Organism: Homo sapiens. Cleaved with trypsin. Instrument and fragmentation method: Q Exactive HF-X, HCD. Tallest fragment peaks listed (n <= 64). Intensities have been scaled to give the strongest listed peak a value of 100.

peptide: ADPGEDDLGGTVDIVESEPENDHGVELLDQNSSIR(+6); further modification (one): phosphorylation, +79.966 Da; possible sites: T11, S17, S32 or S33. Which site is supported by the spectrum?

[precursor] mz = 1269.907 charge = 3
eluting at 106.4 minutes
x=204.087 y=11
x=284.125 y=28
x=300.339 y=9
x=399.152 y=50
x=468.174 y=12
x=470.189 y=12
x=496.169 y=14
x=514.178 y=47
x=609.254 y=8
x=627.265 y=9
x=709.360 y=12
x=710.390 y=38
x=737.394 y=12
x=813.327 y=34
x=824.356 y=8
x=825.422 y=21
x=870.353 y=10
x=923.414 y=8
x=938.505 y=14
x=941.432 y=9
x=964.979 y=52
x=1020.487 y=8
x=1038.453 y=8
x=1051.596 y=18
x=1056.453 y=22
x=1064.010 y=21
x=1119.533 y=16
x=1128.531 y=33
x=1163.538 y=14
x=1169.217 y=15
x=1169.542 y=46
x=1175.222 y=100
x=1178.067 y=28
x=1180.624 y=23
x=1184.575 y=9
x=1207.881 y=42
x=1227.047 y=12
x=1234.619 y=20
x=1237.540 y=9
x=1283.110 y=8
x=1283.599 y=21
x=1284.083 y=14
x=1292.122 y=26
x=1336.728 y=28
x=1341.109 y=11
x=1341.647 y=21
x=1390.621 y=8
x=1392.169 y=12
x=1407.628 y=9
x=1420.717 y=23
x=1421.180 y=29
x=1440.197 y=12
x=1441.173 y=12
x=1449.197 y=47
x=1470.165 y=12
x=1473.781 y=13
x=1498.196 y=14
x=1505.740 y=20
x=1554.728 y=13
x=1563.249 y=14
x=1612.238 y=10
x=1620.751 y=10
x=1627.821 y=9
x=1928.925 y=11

S17 fits y21++ at 1227.047, y22++ at 1283.599 and y23++ at 1341.109; the alternative, T11, fails to. The assignment to S17 agrees with y6 at 710.390, y17++ at 964.979 and y12 at 1336.728, while the assignment to S32 does not. Placement on S17 fits y6 at 710.390, y17++ at 964.979 and y12 at 1336.728; placement on S33 does not. The modification is on S17: ADPGEDDLGGTVDIVES(ph)EPENDHGVELLDQNSSIR(+6).

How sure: confident, 99%
Annotated peaks: 710.390 = y6, 825.422 = y7, 938.505 = y8, 1051.596 = y9, 1180.624 = y10, 1336.728 = y12, 1473.781 = y13, 737.394 = y13++, 1928.925 = y17, 964.979 = y17++, 1227.047 = y21++, 1283.599 = y22++, 1341.109 = y23++, 1390.621 = y24++, 1441.173 = y25++, 1498.196 = y27++, 1554.728 = y28++, 1612.238 = y29++, 1207.881 = y33+++, 284.125 = b3, 470.189 = b5, 813.327 = b8, 870.353 = b9, 1020.487 = y18-H2O++, 1064.010 = y19-H3PO4++, 1128.531 = y20-H3PO4++, 1178.067 = y21-H3PO4++, 1234.619 = y22-H3PO4++, 1292.122 = y23-H3PO4++, 1341.647 = y24-H3PO4++, 1392.169 = y25-H3PO4++, 1449.197 = y27-H3PO4++, 1505.740 = y28-H3PO4++, 1563.249 = y29-H3PO4++, 1620.751 = y30-H3PO4++, 399.152 = int(DPGE), 514.178 = int(PGEDD), 627.265 = int(PGEDDL)